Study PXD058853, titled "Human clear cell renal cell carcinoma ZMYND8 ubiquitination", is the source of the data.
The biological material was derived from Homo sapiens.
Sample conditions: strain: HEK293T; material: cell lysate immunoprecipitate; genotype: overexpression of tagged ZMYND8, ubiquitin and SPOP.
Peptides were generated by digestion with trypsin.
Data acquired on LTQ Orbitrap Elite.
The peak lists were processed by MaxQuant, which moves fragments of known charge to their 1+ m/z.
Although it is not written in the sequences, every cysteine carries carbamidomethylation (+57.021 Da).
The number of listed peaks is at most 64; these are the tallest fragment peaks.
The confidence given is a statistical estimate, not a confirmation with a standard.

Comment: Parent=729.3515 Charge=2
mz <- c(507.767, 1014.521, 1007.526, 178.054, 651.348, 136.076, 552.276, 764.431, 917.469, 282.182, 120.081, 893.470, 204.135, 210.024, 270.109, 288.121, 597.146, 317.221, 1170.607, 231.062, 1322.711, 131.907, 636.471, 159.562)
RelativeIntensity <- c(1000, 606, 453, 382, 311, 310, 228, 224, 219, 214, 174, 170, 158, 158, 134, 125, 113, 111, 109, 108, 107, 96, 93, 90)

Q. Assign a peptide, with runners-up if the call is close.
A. DATYNEIVTFER
Confidence in the match: 99%
Could also be: none close

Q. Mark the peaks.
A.
120.081 → imm(F)
136.076 → imm(Y)
270.109 → b(3)-H2O
288.121 → b(3)
552.276 → y(4)
651.348 → y(5)
764.431 → y(6)
893.470 → y(7)
1007.526 → y(8)